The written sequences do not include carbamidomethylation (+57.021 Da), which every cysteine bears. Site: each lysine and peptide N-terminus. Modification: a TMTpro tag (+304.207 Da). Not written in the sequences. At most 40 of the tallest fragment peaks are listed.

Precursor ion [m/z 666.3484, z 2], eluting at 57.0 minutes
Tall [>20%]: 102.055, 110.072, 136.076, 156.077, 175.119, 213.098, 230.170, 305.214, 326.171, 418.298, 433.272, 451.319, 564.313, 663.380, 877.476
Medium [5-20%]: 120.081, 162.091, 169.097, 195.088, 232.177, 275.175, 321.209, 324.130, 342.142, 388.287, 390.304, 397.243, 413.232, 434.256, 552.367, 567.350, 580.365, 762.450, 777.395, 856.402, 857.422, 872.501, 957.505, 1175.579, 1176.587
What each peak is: 102.055: immonium E; 110.072: immonium H; 156.077: y1; 195.088: y2-H2O; 213.098: y2; 305.214: whole tag; 324.130: y3-H2O; 342.142: y3; 433.272: b1; 564.313: b2; 663.380: b3; 762.450: b4; 877.476: b5
Proposed sequence: QMVVDIEGH
Certainty: 99%
Chemical formula: C51[13C]7H95N13[15N]2O18S
Calculated mass: 1330.6876 Da
Error: -4.0 ppm
Explained intensity: 53%
Peptide ends: one end was not made by the enzyme

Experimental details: Sample origin: Arabidopsis thaliana. Nine-day-old seedlings were lysed in SDT buffer, digested with trypsin by FASP, and 100 µg peptides per sample were TMT-labelled. The pooled peptides were fractionated and analysed by LC-MS/MS on a Q Exactive HF. Sample conditions: material: seedlings; medium: MS solid medium. Enzyme used for proteolysis: trypsin. Recorded with HCD fragmentation (instrument: Q Exactive HF).